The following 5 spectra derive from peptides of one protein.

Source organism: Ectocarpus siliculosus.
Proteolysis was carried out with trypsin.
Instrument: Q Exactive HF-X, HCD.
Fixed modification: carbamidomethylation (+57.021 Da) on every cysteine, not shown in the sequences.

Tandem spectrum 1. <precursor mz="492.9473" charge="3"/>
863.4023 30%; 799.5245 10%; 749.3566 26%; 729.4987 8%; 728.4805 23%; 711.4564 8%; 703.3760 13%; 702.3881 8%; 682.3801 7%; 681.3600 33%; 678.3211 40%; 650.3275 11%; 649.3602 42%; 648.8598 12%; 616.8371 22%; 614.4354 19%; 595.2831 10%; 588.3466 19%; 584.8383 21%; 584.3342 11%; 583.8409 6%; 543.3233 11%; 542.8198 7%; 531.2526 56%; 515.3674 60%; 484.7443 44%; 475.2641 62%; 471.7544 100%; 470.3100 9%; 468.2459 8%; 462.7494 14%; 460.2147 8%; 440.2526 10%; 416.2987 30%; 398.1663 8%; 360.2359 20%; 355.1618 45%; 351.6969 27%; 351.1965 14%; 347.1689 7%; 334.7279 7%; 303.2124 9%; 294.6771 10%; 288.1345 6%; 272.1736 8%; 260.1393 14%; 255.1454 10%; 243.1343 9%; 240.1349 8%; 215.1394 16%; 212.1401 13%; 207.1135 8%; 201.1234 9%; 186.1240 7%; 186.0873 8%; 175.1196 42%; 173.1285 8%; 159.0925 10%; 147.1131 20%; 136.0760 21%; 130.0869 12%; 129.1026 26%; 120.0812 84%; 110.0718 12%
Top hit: RTDSAFANVVLKR [0.99]
Fragment matches:
ion	m/z
imm(F)	120.0812
y1+	175.1196
y2+	303.2124
y3+	416.2987
b4+	460.2147
y4+	515.3674
b5+	531.2526
y5+	614.4354
a6+	650.3275
b6+	678.3211
y6-NH3+	711.4564
y6+	728.4805
b7+	749.3566
b8+	863.4023

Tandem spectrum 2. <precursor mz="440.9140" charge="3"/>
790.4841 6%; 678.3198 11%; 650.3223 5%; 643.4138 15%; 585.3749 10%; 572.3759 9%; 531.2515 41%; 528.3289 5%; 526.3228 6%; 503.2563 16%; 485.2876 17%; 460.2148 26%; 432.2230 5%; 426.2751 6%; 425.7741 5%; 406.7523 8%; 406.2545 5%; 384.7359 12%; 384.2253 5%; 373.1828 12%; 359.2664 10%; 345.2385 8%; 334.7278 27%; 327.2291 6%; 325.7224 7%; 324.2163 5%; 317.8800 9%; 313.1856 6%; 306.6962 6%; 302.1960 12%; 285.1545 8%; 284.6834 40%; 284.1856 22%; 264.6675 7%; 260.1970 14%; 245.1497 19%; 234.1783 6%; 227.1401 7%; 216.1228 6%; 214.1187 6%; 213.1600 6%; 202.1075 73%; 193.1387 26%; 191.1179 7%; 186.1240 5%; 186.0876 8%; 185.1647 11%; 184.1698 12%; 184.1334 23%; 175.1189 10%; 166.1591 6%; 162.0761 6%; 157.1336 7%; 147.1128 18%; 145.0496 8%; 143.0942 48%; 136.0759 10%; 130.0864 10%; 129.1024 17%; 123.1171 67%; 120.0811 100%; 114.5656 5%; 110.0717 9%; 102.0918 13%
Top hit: RTDSAFANVVLK [0.99]
Fragment matches:
ion	m/z
imm(F)	120.0811
y1-H2O+	129.1024
y1-NH3+	130.0864
y1+	147.1128
y2+	260.1970
int. ANV	285.1545
int. NVV	313.1856
y3+	359.2664
b3+	373.1828
int. ANVV	384.2253
a4+	432.2230
b4+	460.2148
a5+	503.2563
b5+	531.2515
y5+	572.3759
y6+	643.4138
a6+	650.3223
b6+	678.3198
y7+	790.4841

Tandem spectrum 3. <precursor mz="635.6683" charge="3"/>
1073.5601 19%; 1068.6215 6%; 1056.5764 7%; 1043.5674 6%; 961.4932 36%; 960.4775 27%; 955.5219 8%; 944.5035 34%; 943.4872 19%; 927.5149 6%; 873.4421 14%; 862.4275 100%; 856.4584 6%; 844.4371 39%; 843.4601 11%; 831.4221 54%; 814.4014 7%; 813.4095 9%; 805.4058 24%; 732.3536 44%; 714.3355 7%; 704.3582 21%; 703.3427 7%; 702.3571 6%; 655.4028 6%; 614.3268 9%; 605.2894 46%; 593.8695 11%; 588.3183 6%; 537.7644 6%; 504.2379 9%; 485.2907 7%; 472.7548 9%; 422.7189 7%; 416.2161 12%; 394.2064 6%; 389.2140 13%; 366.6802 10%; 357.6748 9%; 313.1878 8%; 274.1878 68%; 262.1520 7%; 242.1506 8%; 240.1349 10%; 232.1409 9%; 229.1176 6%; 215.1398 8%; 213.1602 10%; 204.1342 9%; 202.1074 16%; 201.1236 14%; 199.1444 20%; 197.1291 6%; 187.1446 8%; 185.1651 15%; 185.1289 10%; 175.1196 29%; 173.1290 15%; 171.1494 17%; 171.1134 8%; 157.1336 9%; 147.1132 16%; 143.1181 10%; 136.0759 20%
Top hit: NKETSTAVLVGTVTDDVR [0.99]
Fragment matches:
ion	m/z
int. AV-CO	143.1181
int. AV	171.1134
int. TV-CO	173.1290
y1+	175.1196
int. VL-CO	185.1651
int. TV	201.1236
int. VL	213.1602
y2+	274.1878
b7-H2O++	357.6748
b7++	366.6802
y3+	389.2140
b8++	416.2161
b9++	472.7548
y4+	504.2379
y5+	605.2894
y12-NH3++	614.3268
y6+	704.3582
b7-H2O+	714.3355
b7+	732.3536
y7+	805.4058
b8-H2O+	813.4095
b8-NH3+	814.4014
b8+	831.4221
y8+	862.4275
y9-H2O+	943.4872
b9+	944.5035
y9+	961.4932
b10+	1043.5674
y10-H2O+	1056.5764

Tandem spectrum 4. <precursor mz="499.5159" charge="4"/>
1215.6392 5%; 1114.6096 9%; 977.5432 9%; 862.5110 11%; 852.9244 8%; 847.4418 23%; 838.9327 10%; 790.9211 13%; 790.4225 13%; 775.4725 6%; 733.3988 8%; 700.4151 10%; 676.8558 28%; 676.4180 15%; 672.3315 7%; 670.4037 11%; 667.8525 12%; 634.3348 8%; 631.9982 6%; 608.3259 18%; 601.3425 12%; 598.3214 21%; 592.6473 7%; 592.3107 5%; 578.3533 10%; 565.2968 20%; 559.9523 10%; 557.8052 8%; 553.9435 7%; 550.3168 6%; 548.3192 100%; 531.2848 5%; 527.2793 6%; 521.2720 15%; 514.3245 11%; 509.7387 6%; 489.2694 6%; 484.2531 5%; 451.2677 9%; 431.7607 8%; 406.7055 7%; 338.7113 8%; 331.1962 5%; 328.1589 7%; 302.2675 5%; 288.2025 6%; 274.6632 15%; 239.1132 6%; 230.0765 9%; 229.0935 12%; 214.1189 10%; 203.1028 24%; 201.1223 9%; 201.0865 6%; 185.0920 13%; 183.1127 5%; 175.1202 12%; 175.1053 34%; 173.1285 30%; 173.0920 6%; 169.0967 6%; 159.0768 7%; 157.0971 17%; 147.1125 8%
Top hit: TTVNNLHTHDSVKPYIR [0.99]
Fragment matches:
ion	m/z
int. TV-CO	173.1285
a2+	175.1053
y1+	175.1202
int. TV-H2O	183.1127
b2-H2O+	185.0920
int. TV	201.1223
b2+	203.1028
int. VN	214.1189
int. NN	229.0935
int. HT	239.1132
y4++	274.6632
y2+	288.2025
int. VNN	328.1589
y5++	338.7113
y7++	431.7607
y3+	451.2677
y8++	489.2694
y13+++	527.2793
y4-NH3+	531.2848
y4+	548.3192
y9++	557.8052
y14+++	565.2968
y15+++	598.3214
y10++	608.3259
y16+++	631.9982
y11-H2O++	667.8525
y5+	676.4180
y11++	676.8558
y12++	733.3988
y6+	775.4725
y13++	790.4225
y13++ 13C	790.9211
y14-NH3++	838.9327
y14++	847.4418
y7+	862.5110
y8+	977.5432
y9+	1114.6096
y10+	1215.6392

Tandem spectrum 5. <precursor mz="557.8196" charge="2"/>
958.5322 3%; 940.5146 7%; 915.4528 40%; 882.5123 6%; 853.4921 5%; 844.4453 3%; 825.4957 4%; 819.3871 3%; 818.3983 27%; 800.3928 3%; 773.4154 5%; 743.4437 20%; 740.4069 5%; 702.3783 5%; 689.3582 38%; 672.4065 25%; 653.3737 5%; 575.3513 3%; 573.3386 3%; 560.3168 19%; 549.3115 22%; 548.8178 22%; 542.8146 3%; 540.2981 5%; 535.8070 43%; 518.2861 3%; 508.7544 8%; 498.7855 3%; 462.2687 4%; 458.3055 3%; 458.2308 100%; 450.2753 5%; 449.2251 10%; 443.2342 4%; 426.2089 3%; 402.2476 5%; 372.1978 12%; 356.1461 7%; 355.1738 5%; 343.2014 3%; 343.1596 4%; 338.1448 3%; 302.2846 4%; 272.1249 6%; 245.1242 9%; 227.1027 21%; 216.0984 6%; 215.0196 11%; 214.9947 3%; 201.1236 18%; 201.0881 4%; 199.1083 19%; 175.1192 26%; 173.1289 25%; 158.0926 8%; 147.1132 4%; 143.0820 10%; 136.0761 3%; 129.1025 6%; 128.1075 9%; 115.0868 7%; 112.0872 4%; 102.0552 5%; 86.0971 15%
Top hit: TNRAPLSLSR [0.99]
Fragment matches:
ion	m/z
imm(L/I)	86.0971
imm(R-NH3)	112.0872
y1-NH3+	158.0926
y1+	175.1192
b2+	216.0984
y2-NH3+	245.1242
b3-NH3+	355.1738
b3+	372.1978
b4-NH3+	426.2089
b4+	443.2342
y8++	450.2753
y4+	462.2687
y9-NH3++	498.7855
parent-H2O++	548.8178
parent-NH3++	549.3115
y5+	575.3513
b6+	653.3737
y6+	672.4065
b7+	740.4069
y7+	743.4437
a8+	825.4957
b8+	853.4921
y8-NH3+	882.5123
b9+	940.5146
Further peaks fit a co-eluting peptide: VTPEEGTLNR [z=2] - b2+ 201.1236, y3+ 402.2476, y5+ 560.3168, y6+ 689.3582, y7+ 818.3983, y8+ 915.4528

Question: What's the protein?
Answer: Cytoplasmic ribosomal protein L18 (Esi_0017_0105, D7FML2).

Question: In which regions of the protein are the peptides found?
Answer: RTDSAFANVVLK (40-51), RTDSAFANVVLKR (40-52), TNRAPLSLSR (58-67), NKETSTAVLVGTVTDDVR (74-91), TTVNNLHTHDSVKPYIR (156-172).

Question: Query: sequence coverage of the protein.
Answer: Coverage = 58/192 residues = 30%.